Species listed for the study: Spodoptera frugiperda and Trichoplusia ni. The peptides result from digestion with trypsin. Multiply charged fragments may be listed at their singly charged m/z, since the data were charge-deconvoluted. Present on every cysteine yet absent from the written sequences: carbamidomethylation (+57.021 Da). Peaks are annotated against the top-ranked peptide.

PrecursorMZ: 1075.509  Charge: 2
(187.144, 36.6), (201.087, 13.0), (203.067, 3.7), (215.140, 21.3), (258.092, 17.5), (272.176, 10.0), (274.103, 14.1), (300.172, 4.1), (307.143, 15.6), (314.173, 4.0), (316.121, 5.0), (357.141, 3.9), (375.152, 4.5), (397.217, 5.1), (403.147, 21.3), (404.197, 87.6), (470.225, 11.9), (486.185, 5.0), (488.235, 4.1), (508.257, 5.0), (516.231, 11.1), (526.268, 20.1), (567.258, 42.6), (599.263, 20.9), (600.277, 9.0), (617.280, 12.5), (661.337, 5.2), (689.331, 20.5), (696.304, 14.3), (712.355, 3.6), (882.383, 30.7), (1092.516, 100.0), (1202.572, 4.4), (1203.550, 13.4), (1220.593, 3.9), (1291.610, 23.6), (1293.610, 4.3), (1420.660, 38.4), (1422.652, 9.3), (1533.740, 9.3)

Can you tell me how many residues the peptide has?
It contains 18 residues.

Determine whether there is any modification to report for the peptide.
No.

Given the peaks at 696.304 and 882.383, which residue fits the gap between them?
The match is tryptophan (W): gap 186.079, residue mass 186.079.

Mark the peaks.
{"307.143": "y2", "404.197": "y3", "567.258": "y4", "696.304": "y5", "882.383": "y6", "1092.516": "y8", "1220.593": "y9", "1291.610": "y10", "1420.660": "y11", "1533.740": "y12", "215.140": "b2", "488.235": "b5", "617.280": "b6", "1202.572": "y9-H2O", "1203.550": "y9-NH3", "470.225": "b5-H2O", "599.263": "b6-H2O", "712.355": "b7-H2O", "187.144": "a2", "201.087": "AE internal", "203.067": "SD internal", "258.092": "PC internal", "272.176": "LW-CO internal", "274.103": "SDA internal", "300.172": "LW internal", "314.173": "AEI internal", "403.147": "SDAE internal", "526.268": "PLWE internal", "689.331": "PLWEY internal"}

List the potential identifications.
TISDAEIEAQPLWEYPCK, confident, 99%

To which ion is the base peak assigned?
m/z 1092.516 is identified as y8, representing the last 8 residues (PLWEYPCK), charge 1+.

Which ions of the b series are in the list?
b2, b5 and b6.

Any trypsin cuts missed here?
None present.

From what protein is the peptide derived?
Protein arginine N-methyltransferase (LOC113498157, A0A7E5VZY1, Trichoplusia ni), residues 575 to 592.